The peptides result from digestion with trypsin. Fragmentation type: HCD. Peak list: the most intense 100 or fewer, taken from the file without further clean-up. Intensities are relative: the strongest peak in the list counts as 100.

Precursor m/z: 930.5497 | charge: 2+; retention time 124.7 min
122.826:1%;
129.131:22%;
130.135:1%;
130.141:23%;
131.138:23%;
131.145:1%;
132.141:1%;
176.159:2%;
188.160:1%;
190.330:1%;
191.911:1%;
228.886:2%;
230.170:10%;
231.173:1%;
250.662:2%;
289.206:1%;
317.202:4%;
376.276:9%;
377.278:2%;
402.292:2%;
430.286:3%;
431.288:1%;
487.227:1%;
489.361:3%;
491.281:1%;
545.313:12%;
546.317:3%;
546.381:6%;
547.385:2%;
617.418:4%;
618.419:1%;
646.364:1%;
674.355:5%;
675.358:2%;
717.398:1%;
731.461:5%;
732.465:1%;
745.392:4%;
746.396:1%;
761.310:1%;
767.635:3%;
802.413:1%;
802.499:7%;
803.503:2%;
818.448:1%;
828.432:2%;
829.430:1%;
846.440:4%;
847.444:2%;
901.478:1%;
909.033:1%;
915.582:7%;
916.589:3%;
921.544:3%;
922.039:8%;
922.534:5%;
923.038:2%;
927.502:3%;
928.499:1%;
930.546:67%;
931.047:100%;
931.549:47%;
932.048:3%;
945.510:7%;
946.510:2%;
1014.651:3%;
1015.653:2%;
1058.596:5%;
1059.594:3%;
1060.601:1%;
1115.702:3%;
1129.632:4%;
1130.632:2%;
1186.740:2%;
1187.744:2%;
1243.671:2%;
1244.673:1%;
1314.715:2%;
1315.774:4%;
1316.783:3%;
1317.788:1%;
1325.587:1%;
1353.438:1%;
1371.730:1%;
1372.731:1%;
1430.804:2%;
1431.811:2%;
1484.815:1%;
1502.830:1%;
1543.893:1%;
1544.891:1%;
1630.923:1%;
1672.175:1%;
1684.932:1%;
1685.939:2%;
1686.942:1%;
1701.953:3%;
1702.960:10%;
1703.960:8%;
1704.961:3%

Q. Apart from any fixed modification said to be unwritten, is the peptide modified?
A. The answer is yes: a TMT 6/10/11-plex tag on the N-terminus and a TMT 6/10/11-plex tag on K14.

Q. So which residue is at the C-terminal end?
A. Lysine (K).

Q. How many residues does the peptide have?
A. The peptide has 14 residues.

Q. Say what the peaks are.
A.
reporter ion: 129.13
reporter ion: 130.14
reporter ion: 130.14
reporter ion: 131.14
reporter ion: 131.15
reporter ion isotope: 132.14
whole tag: 230.17
whole tag isotope: 231.17
a1: 289.21
b1: 317.20
y1: 376.28
y1 isotope: 377.28
a2: 402.29
b2: 430.29
b2 isotope: 431.29
y2: 489.36
b3: 545.31
b3 isotope: 546.32
y3: 546.38
y3 isotope: 547.39
y4: 617.42
y4 isotope: 618.42
a4: 646.36
b4: 674.36
b4 isotope: 675.36
a5: 717.40
y5: 731.46
y5 isotope: 732.47
b5: 745.39
b5 isotope: 746.40
y6: 802.50
y6 isotope: 803.50
a6: 818.45
b6-18: 828.43
b6-18 isotope: 829.43
b6: 846.44
b6 isotope: 847.44
y7: 915.58
y7 isotope: 916.59
p-18^2: 921.54
p-17^2: 922.04
p-17^2 isotope: 922.53
p-17^2 2nd isotope: 923.04
b7-18: 927.50
b7-18 isotope: 928.50
p^2: 930.55
p^2 isotope: 931.05
p^2 2nd isotope: 931.55
p^2 3rd isotope: 932.05
b7: 945.51
b7 isotope: 946.51
y8: 1014.65
y8 isotope: 1015.65
b8: 1058.60
b8 isotope: 1059.59
b8 2nd isotope: 1060.60
y9: 1115.70
b9: 1129.63
b9 isotope: 1130.63
y10: 1186.74
y10 isotope: 1187.74
b10: 1243.67
b10 isotope: 1244.67
b11: 1314.72
y11: 1315.77
y11 isotope: 1316.78
y11 2nd isotope: 1317.79
b12: 1371.73
b12 isotope: 1372.73
y12: 1430.80
y12 isotope: 1431.81
b13: 1484.82
y13: 1543.89
y13 isotope: 1544.89

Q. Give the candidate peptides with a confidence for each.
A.
* [TMT6plex]-SIDEATVLANAGLK[TMT6plex] - 99%